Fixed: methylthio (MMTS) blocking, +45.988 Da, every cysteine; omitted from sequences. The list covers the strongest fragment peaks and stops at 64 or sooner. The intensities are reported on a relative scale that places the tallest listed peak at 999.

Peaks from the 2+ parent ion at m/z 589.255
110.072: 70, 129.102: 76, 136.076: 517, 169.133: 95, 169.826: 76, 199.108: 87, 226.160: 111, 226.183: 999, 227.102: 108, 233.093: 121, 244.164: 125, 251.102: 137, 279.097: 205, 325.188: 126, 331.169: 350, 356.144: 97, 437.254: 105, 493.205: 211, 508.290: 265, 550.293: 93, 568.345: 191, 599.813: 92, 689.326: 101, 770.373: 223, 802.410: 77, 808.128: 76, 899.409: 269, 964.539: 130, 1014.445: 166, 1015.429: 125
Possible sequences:
1. YDECLAVYR [very high, 99%]
Mods: only the fixed ones | Elemental formula: C51H76N12O16S2 | Explained intensity: 35% | Backbone bonds with an ion: 5 of 8 | Protein: Signal recognition particle subunit SRP72 (SRP72, O76094) | Protein positions: 125-133 | Order taken from the database: C4-L5, V7-R9
Interpreted peaks: 437.254 is y3, 508.290 is y4, 770.373 is y6, 899.409 is y7, 1014.445 is y8, 279.097 is b2, 251.102 is a2, 136.076 is Y immonium

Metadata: The material is from Homo sapiens. Digestion was done with trypsin. Note that the instrument was Q Exactive HF-X.